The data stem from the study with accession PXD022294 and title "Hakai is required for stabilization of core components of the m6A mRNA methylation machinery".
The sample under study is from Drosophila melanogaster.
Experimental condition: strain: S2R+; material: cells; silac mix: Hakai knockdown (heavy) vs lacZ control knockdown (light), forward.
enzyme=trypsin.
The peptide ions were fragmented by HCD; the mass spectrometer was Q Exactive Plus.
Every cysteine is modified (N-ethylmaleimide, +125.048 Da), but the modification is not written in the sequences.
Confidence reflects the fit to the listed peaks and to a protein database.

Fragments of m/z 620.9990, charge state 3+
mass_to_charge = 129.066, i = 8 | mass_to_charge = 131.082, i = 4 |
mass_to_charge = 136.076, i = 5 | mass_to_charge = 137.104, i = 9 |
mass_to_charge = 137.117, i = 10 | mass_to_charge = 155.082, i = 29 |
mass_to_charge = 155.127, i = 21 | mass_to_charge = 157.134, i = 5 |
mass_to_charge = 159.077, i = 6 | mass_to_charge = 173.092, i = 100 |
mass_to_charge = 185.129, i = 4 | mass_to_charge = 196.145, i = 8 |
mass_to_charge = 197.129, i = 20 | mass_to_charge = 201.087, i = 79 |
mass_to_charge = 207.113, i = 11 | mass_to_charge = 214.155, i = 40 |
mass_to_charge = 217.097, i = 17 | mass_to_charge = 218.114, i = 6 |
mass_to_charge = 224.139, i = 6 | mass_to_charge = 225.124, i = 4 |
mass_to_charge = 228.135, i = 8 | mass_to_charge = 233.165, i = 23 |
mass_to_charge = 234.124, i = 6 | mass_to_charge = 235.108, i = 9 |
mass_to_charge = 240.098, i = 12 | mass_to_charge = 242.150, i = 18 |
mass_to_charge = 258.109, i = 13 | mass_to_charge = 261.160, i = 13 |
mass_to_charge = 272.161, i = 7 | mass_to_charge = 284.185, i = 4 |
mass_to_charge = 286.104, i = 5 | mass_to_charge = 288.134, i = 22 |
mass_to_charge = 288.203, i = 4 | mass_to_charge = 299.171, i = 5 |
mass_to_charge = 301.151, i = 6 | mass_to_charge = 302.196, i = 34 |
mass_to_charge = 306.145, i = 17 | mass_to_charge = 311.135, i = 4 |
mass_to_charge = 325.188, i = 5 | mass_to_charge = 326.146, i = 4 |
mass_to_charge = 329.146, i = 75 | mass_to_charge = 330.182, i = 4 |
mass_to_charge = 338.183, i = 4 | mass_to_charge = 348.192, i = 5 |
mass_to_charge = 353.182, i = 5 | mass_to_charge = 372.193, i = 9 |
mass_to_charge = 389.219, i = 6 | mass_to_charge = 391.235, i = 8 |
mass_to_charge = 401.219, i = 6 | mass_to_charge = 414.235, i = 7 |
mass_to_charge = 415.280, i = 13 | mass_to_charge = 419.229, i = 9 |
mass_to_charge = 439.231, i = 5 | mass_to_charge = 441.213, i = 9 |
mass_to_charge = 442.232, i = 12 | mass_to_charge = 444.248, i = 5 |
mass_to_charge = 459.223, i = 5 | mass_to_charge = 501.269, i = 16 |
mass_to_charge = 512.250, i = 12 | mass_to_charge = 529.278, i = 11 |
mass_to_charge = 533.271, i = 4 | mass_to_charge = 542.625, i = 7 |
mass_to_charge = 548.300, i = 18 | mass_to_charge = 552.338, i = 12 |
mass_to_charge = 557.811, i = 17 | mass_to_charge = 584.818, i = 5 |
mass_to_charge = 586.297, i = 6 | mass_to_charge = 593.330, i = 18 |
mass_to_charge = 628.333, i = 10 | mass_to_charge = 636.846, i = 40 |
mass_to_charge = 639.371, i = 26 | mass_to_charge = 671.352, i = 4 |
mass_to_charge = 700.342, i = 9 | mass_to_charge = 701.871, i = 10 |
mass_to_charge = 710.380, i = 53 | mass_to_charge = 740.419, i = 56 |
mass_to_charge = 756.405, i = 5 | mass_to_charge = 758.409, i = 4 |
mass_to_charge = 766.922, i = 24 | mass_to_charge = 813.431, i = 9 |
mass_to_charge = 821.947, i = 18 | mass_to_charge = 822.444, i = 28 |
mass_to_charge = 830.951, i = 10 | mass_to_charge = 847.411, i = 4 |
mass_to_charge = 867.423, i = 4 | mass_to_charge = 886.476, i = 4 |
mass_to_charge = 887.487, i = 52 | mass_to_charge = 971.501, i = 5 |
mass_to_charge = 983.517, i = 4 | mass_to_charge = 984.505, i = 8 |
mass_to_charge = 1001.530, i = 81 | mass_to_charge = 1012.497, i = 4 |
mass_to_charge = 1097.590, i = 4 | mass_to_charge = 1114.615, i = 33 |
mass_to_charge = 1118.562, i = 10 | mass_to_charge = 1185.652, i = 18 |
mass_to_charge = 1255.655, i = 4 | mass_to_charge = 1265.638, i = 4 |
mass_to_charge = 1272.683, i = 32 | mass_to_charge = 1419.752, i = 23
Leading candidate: AEQIFSALNFTSHIFK[Label:13C(6)15N(2)] 99%
Mods: a heavy SILAC label on K16
Protein: Replication protein A 70 kDa DNA-binding subunit (RPA1, Q24492)
Taxon: Drosophila melanogaster
Precursor neutral mass: 1859.975 Da
Order taken from the database: A1-E2
Identified fragments:
y1 155.127
y2 302.196
y3 415.280
y4 552.338
y5 639.371
y6 740.419
y7 887.487
y7^2 444.248
y8 1001.530
y8^2 501.269
y9 1114.615
y9^2 557.811
y10 1185.652
y10^2 593.330
y11 1272.683
y11^2 636.846
y12 1419.752
y12^2 710.380
y13^2 766.922
y14^2 830.951
b2 201.087
b3 329.146
b4 442.232
y1-H2O 137.117
y2-H2O 284.185
y8-H2O 983.517
y8-NH3 984.505
y9-NH3 1097.590
y10-NH3^2 584.818
y11-NH3 1255.655
y11-NH3^2 628.333
y12-NH3^2 701.871
y13-NH3^2 758.409
y14-H2O^2 821.947
y14-NH3^2 822.444
y15-H2O^2 886.476
b3-H2O 311.135
a2 173.092
a3 301.151
a4 414.235
internal-SA-CO 131.082
internal-AL-CO 157.134
internal-SA 159.077
internal-AL 185.129
internal-FS-CO 207.113
internal-QI-CO 214.155
internal-FS-H2O 217.097
internal-LN 228.135
internal-IF-CO 233.165
internal-FS 235.108
internal-EQ-H2O 240.098
internal-QI 242.150
internal-EQ 258.109
internal-IF 261.160
internal-SAL 272.161
internal-FSA-H2O 288.134
internal-ALN 299.171
internal-FSA 306.145
internal-TSH 326.146
internal-IFS-H2O 330.182
internal-SHI 338.183
internal-IFS 348.192
internal-QIF 389.219
internal-IFSA 419.229
internal-TSHI 439.231